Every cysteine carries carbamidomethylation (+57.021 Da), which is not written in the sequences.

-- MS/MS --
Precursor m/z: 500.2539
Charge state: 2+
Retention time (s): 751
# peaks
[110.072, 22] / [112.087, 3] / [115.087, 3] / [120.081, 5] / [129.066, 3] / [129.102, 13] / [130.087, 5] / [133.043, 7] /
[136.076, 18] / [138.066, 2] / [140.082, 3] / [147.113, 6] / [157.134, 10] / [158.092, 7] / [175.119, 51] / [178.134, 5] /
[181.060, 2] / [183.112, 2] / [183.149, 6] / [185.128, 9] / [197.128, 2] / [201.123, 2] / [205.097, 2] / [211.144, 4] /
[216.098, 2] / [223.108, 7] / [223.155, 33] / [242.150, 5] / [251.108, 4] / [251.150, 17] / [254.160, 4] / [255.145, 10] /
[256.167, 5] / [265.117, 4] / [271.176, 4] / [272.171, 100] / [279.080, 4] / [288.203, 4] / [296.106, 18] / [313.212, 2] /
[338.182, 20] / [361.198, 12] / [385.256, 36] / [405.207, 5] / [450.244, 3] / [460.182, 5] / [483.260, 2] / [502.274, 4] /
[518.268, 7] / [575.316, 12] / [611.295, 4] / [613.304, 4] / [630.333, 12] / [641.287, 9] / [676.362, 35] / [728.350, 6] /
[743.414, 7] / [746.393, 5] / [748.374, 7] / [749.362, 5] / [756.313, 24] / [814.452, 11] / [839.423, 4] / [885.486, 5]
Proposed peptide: HIQAYDPR
Probability correct: 0.99
Modified residues: none | Chemical formula: C44H66N14O13 | Explained intensity: 44% | From protein: glutamine synthetase (410066, A0A7M7IHS6) | Observed mass: 998.493 Da | Order not shown by the fragments: H1-I2, Q3-A4
Labelled peaks:
* 110.072 = immonium H
* 112.087 = immonium R-NH3
* 136.076 = immonium Y
* 158.092 = y1-NH3
* 175.119 = y1
* 223.155 = a2
* 242.150 = internal-IQ
* 251.150 = b2
* 254.160 = y2-H2O
* 255.145 = y2-NH3
* 272.171 = y2
* 361.198 = b3-H2O
* 450.244 = b4
* 613.304 = b5
* 749.362 = y6

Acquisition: The sample is from Apis mellifera. Proteins were proteolysed with trypsin. The instrument was Q Exactive.